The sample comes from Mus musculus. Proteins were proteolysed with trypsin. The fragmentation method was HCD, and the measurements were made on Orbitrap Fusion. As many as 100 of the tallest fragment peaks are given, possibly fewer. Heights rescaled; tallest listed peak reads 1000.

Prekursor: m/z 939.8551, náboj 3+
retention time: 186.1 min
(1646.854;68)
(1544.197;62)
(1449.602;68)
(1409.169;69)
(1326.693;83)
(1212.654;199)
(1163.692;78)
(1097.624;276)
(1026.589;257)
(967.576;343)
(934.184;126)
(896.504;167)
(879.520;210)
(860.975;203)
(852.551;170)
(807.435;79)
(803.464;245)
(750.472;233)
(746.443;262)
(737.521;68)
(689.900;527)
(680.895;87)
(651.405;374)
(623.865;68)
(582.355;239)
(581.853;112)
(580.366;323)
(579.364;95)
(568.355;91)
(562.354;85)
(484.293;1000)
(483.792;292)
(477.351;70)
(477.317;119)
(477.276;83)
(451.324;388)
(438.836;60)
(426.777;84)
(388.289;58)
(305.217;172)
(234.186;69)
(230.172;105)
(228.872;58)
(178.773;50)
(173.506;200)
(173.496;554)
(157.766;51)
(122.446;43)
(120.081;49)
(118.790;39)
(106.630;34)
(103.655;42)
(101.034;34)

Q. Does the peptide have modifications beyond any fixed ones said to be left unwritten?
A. Yes. What should be reported: a TMTpro tag on the N-terminus, a TMTpro tag on K1, deamidation on N10 and a TMTpro tag on K17.

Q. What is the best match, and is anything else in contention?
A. (+304.21)-K(+304.21)DDPVTNLNN(+0.98)AFEVAEK(+304.21), confident, 99%

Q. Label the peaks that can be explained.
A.
imm F: 120.081
tag ion: 305.217
b(2)++: 426.777
y(1)+: 451.324
b(3)++: 484.293
y(2)-H2O+: 562.354
y(2)+: 580.366
b(5)++: 582.355
y(3)+: 651.405
b(7)-H2O++: 680.895
b(7)++: 689.900
b(1)+: 737.521
b(8)++: 746.443
y(4)+: 750.472
b(9)++: 803.464
b(2)+: 852.551
b(10)++: 860.975
y(5)+: 879.520
b(11)++: 896.504
parent-NH3+++: 934.184
b(3)+: 967.576
y(6)+: 1026.589
y(7)+: 1097.624
b(5)+: 1163.692
y(8)+: 1212.654
y(9)+: 1326.693

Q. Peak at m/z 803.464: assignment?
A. Identity of m/z 803.464: b(9)++ - the first 9 residues (KDDPVTNLN), charge 2+.

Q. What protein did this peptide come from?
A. Alpha-actinin-4 (Actn4, P57780), residues 218 to 234.